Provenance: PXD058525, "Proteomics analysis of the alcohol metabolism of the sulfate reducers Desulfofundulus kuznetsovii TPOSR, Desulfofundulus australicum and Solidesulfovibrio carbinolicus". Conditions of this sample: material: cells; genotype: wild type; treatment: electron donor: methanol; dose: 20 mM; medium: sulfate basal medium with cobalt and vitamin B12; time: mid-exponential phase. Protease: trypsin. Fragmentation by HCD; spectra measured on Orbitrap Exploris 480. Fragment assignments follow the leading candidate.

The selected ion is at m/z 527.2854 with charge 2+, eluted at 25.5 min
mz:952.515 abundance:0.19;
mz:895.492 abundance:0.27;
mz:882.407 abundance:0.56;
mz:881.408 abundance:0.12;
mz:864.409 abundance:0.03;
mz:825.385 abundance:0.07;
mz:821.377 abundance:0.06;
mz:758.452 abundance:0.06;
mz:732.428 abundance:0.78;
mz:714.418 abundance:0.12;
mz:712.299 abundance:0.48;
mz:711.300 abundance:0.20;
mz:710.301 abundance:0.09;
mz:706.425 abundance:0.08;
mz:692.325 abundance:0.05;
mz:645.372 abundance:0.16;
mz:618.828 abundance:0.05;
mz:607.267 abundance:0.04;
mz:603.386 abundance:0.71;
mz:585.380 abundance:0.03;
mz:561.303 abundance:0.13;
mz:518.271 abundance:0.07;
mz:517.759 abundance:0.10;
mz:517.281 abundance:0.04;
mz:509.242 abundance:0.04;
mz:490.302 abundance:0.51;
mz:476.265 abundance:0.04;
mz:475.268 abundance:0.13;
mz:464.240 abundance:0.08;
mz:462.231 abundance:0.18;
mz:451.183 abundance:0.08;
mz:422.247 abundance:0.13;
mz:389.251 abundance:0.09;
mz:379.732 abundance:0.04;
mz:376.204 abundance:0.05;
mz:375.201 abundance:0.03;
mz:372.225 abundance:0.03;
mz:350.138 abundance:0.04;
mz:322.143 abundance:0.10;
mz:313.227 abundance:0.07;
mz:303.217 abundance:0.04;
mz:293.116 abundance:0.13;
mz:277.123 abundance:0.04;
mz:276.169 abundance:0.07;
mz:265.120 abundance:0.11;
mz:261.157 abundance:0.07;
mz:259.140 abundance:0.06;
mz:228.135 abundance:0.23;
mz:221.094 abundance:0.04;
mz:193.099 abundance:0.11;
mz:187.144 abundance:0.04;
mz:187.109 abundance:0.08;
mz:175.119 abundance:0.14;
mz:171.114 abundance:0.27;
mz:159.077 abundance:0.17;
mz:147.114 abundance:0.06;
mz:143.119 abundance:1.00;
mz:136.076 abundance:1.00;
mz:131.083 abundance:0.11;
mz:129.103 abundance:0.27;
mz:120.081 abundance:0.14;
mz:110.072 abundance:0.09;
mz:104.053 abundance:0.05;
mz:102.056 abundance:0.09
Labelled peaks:
y1 +R 175.119
y2 +T 276.169
y3 +L 389.251
y4 +T 490.302
y5 +L 603.386
y6 +E 732.428
y7 +Y 895.492
y8 +G 952.515
b2 +TG 159.077
b3 +Y 322.143
b4 +E 451.183
y2-NH3 259.140
y3-NH3 372.225
y5-H2O 585.380
y6-H2O 714.418
a2 131.083
precursor-H2O^2+ 518.271
internal-GY-CO 193.099
internal-GY 221.094
internal-YE-CO 265.120
internal-YE 293.116
internal-GYE 350.138
imm(E) 102.056
imm(Y) 136.076
Shortlist:
1. TGYELTLTR 99%
Mods: none; Formula: C46H76N12O16; Share of listed intensity explained: 48%; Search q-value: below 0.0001; From protein: Imidazole glycerol phosphate synthase subunit HisF (hisF, A0A4P6HLS7); Stretches of unproven order: none